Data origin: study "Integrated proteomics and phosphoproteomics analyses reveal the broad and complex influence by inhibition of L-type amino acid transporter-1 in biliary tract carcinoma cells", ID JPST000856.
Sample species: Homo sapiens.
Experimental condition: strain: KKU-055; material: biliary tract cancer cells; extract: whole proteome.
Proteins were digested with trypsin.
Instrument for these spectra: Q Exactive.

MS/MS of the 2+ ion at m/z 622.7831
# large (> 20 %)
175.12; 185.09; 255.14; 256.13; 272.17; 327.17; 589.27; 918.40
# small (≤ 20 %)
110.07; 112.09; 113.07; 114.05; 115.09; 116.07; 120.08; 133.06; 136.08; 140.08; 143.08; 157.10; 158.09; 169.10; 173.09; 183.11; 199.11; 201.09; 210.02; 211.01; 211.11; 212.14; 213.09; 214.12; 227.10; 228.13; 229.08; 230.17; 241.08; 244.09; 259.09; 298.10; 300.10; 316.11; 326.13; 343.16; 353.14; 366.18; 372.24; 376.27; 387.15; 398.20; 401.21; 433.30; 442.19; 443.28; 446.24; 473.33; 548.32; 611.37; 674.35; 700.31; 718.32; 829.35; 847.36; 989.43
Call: (ac)-AAAAAEEGMEPR (near certain, 99%)
Elemental formula: C50H81N15O20S
Monoisotopic mass: 1243.5503 Da
Bond coverage: 10 of 11
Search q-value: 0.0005
Taxon: Homo sapiens
Neutral mass: 1243.552 Da
Peaks accounted for: 185.09 is b2; 272.17 is y2; 256.13 is b3; 175.12 is y1; 255.14 is y2-NH3; 327.17 is b4; 589.27 is y5; 918.40 is y8; 115.09 is internal AA-CO; 143.08 is internal AA; 718.32 is y6; 847.36 is y7; 158.09 is y1-NH3; 989.43 is y9; 241.08 is internal EE-H2O; 214.12 is internal AAA; 201.09 is internal AE; 228.13 is a3; 157.10 is a2; 227.10 is internal EP; 343.16 is internal AAAE; 829.35 is y7-H2O; 114.05 is b1; 316.11 is internal EEG; 112.09 is imm R-NH3; 173.09 is internal AE-CO; 259.09 is internal EE; 700.31 is y6-H2O; 298.10 is internal EEG-H2O; 199.11 is internal EP-CO; 401.21 is y3; 398.20 is b5; 387.15 is internal AEEG